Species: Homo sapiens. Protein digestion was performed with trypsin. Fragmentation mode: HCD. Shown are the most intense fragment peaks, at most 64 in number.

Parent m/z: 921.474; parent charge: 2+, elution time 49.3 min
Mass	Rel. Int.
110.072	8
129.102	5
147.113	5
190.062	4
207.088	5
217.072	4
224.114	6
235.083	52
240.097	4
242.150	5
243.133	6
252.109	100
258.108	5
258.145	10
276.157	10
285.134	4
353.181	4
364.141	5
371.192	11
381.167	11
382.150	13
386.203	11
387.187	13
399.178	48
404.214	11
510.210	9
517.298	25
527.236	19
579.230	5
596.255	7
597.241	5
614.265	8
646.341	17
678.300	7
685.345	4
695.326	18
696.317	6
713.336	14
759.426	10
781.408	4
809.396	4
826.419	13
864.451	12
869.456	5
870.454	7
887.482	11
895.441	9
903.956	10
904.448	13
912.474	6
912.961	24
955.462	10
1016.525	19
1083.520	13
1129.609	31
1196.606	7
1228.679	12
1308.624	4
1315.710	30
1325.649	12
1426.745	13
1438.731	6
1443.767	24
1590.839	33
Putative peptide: NHFQSVLEQLELQEK (prob. 0.99)
PTMs: none; Elemental formula: C81H128N22O27; Calculated mass: 1840.9319 Da; Cleavages seen: 14 of 14; Organism: Homo sapiens
Peak identities: {"b(2)": 252.109, "b(2)-NH3": 235.083, "b(3)": 399.178, "y(13)": 1590.839, "y(9)": 1129.609, "y(11)": 1315.710, "y(4)": 517.298, "y(12)": 1443.767, "p-NH3^2+": 912.961, "b(4)": 527.236, "y(8)": 1016.525, "b(6)-H2O": 695.326, "y(5)": 646.341, "b(6)": 713.336, "y(3)-NH3": 387.187, "b(9)": 1083.520, "b(3)-NH3": 382.150, "b(7)": 826.419, "y(12)-NH3": 1426.745, "y(10)": 1228.679, "y(14)^2+": 864.451, "b(11)": 1325.649, "y(3)": 404.214, "internal LEQ": 371.192, "y(7)": 887.482, "b(3)-H2O": 381.167, "y(3)-H2O": 386.203, "y(6)": 759.426, "b(8)": 955.462, "y(2)-H2O": 258.145, "y(2)": 276.157, "b(4)-NH3": 510.210, "Imm-H": 110.072, "b(5)": 614.265, "y(7)-NH3": 870.454, "b(5)-H2O": 596.255, "b(10)": 1196.606, "internal LE": 243.133, "a(2)": 224.114, "b(12)": 1438.731, "p-H2O^2+": 912.474, "b(6)-NH3": 696.317, "internal EQ": 258.108, "y(1)-H2O": 129.102, "y(1)": 147.113, "b(5)-NH3": 597.241, "internal QL": 242.150, "internal HF": 285.134, "b(11)-NH3": 1308.624, "a(6)": 685.345, "b(7)-NH3": 809.396, "internal LEQ-H2O": 353.181, "internal EQ-H2O": 240.097}